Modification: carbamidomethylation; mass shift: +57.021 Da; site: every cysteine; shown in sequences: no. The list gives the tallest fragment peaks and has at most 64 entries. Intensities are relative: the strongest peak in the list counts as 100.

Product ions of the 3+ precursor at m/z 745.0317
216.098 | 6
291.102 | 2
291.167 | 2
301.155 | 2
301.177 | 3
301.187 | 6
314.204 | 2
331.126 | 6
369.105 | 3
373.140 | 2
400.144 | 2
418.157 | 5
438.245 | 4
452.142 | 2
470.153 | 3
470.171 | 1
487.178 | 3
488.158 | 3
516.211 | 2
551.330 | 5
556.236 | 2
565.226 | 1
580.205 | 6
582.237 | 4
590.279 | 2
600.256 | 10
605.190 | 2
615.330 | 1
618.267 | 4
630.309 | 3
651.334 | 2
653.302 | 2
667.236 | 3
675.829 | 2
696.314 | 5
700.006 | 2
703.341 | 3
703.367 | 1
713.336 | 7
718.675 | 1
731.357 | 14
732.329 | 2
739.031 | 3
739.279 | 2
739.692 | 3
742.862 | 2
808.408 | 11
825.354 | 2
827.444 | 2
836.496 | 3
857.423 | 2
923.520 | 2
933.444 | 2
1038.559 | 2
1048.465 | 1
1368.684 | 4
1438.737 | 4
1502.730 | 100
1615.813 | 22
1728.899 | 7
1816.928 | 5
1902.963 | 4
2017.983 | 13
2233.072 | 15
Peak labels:
301.187: y3
438.245: y4
551.330: y5
836.496: y8
1038.559: y10
703.341: y13^2
1502.730: y14
1615.813: y15
808.408: y15^2
1728.899: y16
1902.963: y18
2017.983: y19
216.098: b2
331.126: b3
418.157: b4
618.267: b6
731.357: b7
1438.737: y14-64
742.862: y14-18^2
400.144: b4-18
487.178: b5-18
488.158: b5-17
600.256: b6-18
590.279: a6
703.367: a7
739.031: p-18^3
2233.072: p
314.204: internal SLL
580.205: internal PGYM[Oxidation]D
667.236: internal PGYM[Oxidation]DS
Call: TNDSSLLPGYM[Oxidation]DSATLLHPGK, confident
Mods: oxidation on M11
Error: +0.0 ppm
Cleavages seen: 12 of 20
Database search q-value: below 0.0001
Protein: Inclusion body clearance protein IML2 (IML2, P47031)
Organism: Saccharomyces cerevisiae
Neutral mass: 2232.073 Da

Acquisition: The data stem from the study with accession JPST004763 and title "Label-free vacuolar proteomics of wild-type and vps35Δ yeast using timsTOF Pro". Species sampled: Saccharomyces cerevisiae. Sample conditions: strain: BY4741; material: isolated vacuoles; genotype: wild type; time: stationary phase. Digestion of the proteins employed trypsin. Mass spectrometer: timsTOF Pro.